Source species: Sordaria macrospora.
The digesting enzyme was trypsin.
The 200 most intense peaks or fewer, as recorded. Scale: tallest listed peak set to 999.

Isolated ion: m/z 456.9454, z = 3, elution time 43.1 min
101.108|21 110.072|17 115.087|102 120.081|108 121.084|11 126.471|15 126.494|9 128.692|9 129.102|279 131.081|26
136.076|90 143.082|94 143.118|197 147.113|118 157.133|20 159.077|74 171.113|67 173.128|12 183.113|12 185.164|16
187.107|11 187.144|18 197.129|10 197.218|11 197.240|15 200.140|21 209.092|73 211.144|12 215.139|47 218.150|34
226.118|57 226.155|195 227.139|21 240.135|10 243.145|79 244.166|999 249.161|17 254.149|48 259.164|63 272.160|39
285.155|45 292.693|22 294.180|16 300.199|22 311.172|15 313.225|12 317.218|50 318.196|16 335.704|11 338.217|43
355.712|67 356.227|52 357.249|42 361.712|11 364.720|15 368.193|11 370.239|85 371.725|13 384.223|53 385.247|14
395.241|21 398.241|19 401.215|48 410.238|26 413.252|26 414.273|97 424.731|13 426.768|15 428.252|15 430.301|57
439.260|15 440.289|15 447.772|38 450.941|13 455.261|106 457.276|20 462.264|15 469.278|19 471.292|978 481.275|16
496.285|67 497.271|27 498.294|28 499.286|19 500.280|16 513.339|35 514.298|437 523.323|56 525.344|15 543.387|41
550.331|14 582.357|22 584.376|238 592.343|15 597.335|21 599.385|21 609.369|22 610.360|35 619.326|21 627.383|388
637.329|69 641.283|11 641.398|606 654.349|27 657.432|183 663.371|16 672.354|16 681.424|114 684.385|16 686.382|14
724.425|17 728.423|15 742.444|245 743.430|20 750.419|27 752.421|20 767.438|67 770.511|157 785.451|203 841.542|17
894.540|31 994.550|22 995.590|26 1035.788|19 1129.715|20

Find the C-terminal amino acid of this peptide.
That is lysine (K).

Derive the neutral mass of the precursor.
1367.814 Da, found by subtracting 1.00728 from the m/z and multiplying the difference by 3.

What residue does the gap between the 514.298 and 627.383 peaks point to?
Measured gap 113.085 versus residue mass 113.084: a match to leucine or isoleucine (L/I).

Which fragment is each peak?
101.108  imm(K)
129.102  y1-H2O
131.081  internal-TG-CO
143.118  internal-GL-CO
147.113  y1
159.077  internal-TG
171.113  internal-GL
187.144  internal-IT-CO
197.129  internal-IT-H2O
211.144  internal-LP
215.139  internal-IT
226.118  b2-NH3
226.155  y2-H2O
227.139  y2-NH3
243.145  b2
244.166  y2
254.149  internal-ITG-H2O
272.160  internal-ITG
285.155  internal-GLGG
292.693  y6++
338.217  b3-H2O
355.712  b7-H2O++
356.227  b3
357.249  y3
364.720  b7++
371.725  y8++
384.223  b8-H2O++
385.247  internal-ITGL
414.273  y4
447.772  y10-H2O++
450.941  p-H2O+++
469.278  b10-H2O++
471.292  y5
496.285  b5-H2O
497.271  b5-NH3
498.294  y11-H2O++
514.298  b5
584.376  y6
599.385  a6
609.369  b6-H2O
610.360  b6-NH3
627.383  b6
641.398  y7
728.423  b7
742.444  y8
767.438  b8-H2O
785.451  b8
894.540  y10-H2O
995.590  y11-H2O

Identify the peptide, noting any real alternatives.
NKITGLTGLGGLPK
Probability: 99%
Other possibilities: none found
Probably mixed in: AALNIIVAK/2 at m/z 456.80, with b2 143.082, y2 218.150, y3 317.218, y4 430.301, y5 543.387, y6 657.432, y7 770.511